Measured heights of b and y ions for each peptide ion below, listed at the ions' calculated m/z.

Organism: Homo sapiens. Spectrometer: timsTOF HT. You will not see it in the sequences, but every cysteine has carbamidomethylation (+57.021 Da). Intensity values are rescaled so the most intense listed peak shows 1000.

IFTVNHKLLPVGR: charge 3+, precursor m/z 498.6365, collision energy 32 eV
1) 271.176 (812) "y5(2+)"
2) 428.262 (773) "y4"
3) 541.346 (377) "y5"
4) 617.375 (783) "y11(2+)"
5) 654.430 (1000) "y6"
6) 690.909 (490) "y12(2+)"
7) 782.525 (708) "y7"
8) 919.584 (443) "y8"
9) 1033.626 (396) "y9"
10) 1132.695 (519) "y10"

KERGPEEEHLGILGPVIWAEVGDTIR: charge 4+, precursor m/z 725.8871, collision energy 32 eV
1) 561.299 (833) "y5"
2) 660.367 (765) "y6"
3) 678.370 (1000) "y12(2+)"
4) 789.410 (412) "y7"
5) 871.465 (676) "b16(2+)"
6) 928.007 (441) "b17(2+)"
7) 1046.526 (382) "y9"

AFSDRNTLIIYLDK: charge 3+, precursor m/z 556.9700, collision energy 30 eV
1) 262.140 (91) "y2"
2) 375.224 (191) "y3"
3) 396.685 (144) "b7(2+)"
4) 453.227 (220) "b8(2+)"
5) 509.769 (131) "b9(2+)"
6) 538.287 (1000) "y4"
7) 577.273 (138) "b5"
8) 624.869 (138) "y10(2+)"
9) 651.371 (236) "y5"
10) 691.316 (87) "b6"
11) 725.899 (560) "y12(2+)"
12) 764.455 (320) "y6"
13) 792.363 (158) "b7"
14) 799.433 (249) "y13(2+)"
15) 877.539 (62) "y7"
16) 905.448 (204) "b8"
17) 1018.532 (93) "b9"
18) 1131.616 (238) "b10"
19) 1363.758 (153) "y11"

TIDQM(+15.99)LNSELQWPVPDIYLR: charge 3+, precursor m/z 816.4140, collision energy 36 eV
1) 388.719 (1000) "y6(2+)"
2) 486.779 (611) "y8(2+)"
3) 718.344 (708) "b6"
4) 776.430 (513) "y6"
5) 875.499 (389) "y7"
6) 972.551 (974) "y8"
7) 1161.546 (389) "b10"
8) 1289.604 (398) "b11"